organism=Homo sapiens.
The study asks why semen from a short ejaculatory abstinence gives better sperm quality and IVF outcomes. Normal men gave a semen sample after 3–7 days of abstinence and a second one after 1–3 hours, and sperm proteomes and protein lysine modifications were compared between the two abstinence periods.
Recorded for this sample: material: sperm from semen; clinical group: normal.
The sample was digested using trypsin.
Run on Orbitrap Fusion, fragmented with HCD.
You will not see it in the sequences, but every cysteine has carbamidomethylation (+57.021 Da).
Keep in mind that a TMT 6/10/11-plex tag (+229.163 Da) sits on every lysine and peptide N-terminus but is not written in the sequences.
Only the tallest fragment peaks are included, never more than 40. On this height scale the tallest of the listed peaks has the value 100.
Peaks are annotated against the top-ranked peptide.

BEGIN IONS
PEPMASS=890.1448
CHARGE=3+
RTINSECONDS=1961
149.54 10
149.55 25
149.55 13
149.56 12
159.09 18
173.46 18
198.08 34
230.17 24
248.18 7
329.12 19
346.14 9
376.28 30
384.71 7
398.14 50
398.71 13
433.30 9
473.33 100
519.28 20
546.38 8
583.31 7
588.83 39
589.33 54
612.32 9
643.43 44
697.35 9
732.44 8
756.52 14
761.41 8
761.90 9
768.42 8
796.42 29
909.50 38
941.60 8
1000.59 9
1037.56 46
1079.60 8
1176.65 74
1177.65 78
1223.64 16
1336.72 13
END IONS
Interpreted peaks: 473.33 -> y2 | 1037.56 -> b7 | 643.43 -> y4 | 909.50 -> b6 | 376.28 -> y1 | 796.42 -> b5 | 230.17 -> intact tag | 519.28 -> b7++ | 159.09 -> immonium W | 1223.64 -> b8 | 756.52 -> y5 | 398.71 -> b5++ | 1336.72 -> b9 | 697.35 -> b4 | 761.90 -> b11++ isotope | 1000.59 -> y7 | 612.32 -> b8++ | 761.41 -> b11++ | 768.42 -> a5 | 583.31 -> b3
Top hit: HTDNVIQWLNAM[+15.9949]DEIGLPK
Posterior probability: 99%
PTMs: oxidation on M12; Formula: C113[13C]8H192N28[15N]2O35S; Calculated mass: 2667.4096 Da; Error: +1.1 ppm; Explained intensity: 49%; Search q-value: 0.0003; Protein: Ras GTPase-activating-like protein IQGAP1 (IQGAP1, P46940); Residues: 112-130; Organism: Homo sapiens; Residues whose order the peaks leave open: H1-D3, N10-A11, D13-E14, G16-L17